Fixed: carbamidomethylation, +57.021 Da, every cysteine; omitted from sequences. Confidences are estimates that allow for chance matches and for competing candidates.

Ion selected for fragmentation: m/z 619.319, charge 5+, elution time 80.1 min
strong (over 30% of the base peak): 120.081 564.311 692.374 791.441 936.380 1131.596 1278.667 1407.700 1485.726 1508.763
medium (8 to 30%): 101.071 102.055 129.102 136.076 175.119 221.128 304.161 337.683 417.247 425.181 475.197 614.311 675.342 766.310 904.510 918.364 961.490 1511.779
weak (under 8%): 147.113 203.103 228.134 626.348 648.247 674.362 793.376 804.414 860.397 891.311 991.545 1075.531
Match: TFM[Oxidation]DHVLKPSIEAVTEFGLAEKEQTQK
Reliability: fairly high
Modifications: oxidation on M3
Elemental formula: C137H218N34O45S
Monoisotopic mass: 3091.5536 Da
Explained intensity: 43%
Bond coverage: 9 of 26
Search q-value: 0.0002
Protein's organism: Drosophila melanogaster
Fragment annotation:
147.113  y1 +K
961.490  y8
1131.596  y10 +GL
1278.667  y11 +F
1407.700  y12 +E
1508.763  y13 +T
804.414  y14++ +V
648.247  b5
860.397  b7 +VL
1485.726  b13
129.102  y1-H2O
221.128  a2
101.071  Q immonium
102.055  E immonium
120.081  F immonium
Likely co-fragmented peptide: VNNM[Oxidation]YQTSLVQFLER (3+), giving y1 175.119, y2 304.161, y3 417.247, b4 475.197, y4 564.311, y5 692.374, y6 791.441

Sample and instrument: The sample comes from Drosophila melanogaster. The peptides result from digestion with trypsin. The experiment used Q Exactive as its mass spectrometer.